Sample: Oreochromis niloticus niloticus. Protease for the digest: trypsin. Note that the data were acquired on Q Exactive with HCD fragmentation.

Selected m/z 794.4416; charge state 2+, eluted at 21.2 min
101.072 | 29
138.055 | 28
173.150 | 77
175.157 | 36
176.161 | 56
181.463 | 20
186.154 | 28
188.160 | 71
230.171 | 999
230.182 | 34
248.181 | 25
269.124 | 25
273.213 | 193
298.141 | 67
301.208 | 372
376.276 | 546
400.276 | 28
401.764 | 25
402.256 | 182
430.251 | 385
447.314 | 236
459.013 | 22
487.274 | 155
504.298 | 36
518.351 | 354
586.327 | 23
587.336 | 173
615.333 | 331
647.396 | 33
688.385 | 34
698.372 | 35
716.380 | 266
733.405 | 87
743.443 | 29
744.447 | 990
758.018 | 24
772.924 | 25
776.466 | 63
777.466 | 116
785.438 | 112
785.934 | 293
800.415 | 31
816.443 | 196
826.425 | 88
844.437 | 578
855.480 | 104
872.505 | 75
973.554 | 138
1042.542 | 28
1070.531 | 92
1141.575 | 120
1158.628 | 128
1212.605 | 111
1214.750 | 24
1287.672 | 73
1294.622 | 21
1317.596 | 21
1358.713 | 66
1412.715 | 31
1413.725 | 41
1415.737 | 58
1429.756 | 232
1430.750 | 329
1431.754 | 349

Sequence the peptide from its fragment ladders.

With m/z 794.4416 and charge 2+, the precursor has a neutral mass of 1586.869 Da.

y series, C-terminal residue first, counted from water plus a proton (19.018):
y1 376.276: +357.258 = K(+229.16)
y2 447.314: +71.038 = A
y3 518.351: +71.037 = A
y4 647.396: +129.045 = E
y5 744.447: +97.051 = P
y6 872.505: +128.058 = Q
y7 973.554: +101.049 = T
y9 1158.628: +185.074 = a gap, perhaps A + N, or G + Q
y10 1287.672: +129.044 = E
What remains between the final y ion and the whole peptide (MH+)? 300.20 = A with the terminal +229.16

The b series is read from the N-terminus and starts from a proton (1.007):
b1 301.208: +300.201 = A with the terminal +229.16
b2 430.251: +129.043 = E
b3 487.274: +57.023 = G
b4 615.333: +128.059 = Q
b5 716.380: +101.047 = T
b6 844.437: +128.057 = Q
b8 1070.531: +226.094 = a gap, perhaps E + P
b9 1141.575: +71.044 = A
b10 1212.605: +71.030 = A
Gap from the last b ion to MH+ - H2O: 357.26 = K(+229.16)

The matched peptide reads [TMT6plex]-AEGQTQPEAAK[TMT6plex] and has a calculated mass of 1586.867 Da.

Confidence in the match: confident
Explained peaks:
intact tag 230.171
y5 744.447
b6 844.437
y1 376.276
b2 430.251
b1 301.208
y3 518.351
b4 615.333
prec-NH3 2+ 785.934
b5 716.380
y2 447.314
a6 816.443
a1 273.213
a2 402.256
a4 587.336
b3 487.274
y7 973.554
y9 1158.628
b9 1141.575
prec-H2O 2+ 785.438
b10 1212.605
y6-NH3 855.480
b8 1070.531
b6-H2O 826.425
y6 872.505
y10 1287.672
internal PEA 298.141
b5-H2O 698.372
a5 688.385
y4 647.396
immonium Q 101.072
a8 1042.542